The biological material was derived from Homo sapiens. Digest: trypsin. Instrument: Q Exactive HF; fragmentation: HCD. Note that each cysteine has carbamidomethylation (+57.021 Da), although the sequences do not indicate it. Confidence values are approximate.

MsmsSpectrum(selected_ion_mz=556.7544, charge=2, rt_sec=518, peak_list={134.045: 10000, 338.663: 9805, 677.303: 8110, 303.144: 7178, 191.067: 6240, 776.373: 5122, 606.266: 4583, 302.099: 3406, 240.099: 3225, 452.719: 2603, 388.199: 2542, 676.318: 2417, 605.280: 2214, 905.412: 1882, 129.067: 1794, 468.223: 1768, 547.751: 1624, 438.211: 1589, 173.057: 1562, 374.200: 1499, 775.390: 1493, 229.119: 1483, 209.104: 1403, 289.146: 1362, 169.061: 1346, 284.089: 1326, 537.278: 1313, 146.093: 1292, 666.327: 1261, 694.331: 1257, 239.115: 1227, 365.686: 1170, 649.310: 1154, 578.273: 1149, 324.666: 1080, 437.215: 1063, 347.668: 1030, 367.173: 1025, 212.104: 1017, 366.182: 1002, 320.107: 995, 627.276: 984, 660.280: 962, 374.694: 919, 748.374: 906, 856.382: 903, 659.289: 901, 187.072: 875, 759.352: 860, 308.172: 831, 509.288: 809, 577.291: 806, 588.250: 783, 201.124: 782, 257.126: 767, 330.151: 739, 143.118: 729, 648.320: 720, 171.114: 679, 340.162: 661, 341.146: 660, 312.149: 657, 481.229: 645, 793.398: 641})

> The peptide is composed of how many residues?
Residue count: 10.

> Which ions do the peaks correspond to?
134.045,y1+
143.118,internal AV-CO
169.061,internal EG-H2O
171.114,internal AV
173.057,y2-H2O+
187.072,internal EG
191.067,y2+
201.124,internal VE-CO
209.104,internal HA
229.119,internal VE
239.115,b2-H2O+
240.099,b2-NH3+
257.126,b2+
302.099,y3-H2O+
303.144,b5-H2O++
308.172,internal HAV
312.149,b5++
320.107,y3+
338.663,b6-H2O++
340.162,b3-H2O+
341.146,b3-NH3+
347.668,b6++
367.173,internal TQH
388.199,b7-H2O++
437.215,internal HAVE
438.211,internal TQHA
452.719,b8-H2O++
468.223,b4-H2O+
481.229,b9-H2O++
547.751,prec-H2O++
605.280,b5-H2O+
606.266,b5-NH3+
627.276,y6+
676.318,b6-H2O+
677.303,b6-NH3+
694.331,b6+
775.390,b7-H2O+
776.373,b7-NH3+
793.398,b7+
856.382,y8+
905.412,b8-NH3+

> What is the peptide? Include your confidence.
QQTQHAVEGD 0.99

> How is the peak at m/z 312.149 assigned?
m/z 312.149 = b5++; the first 5 residues (QQTQH), charge 2+.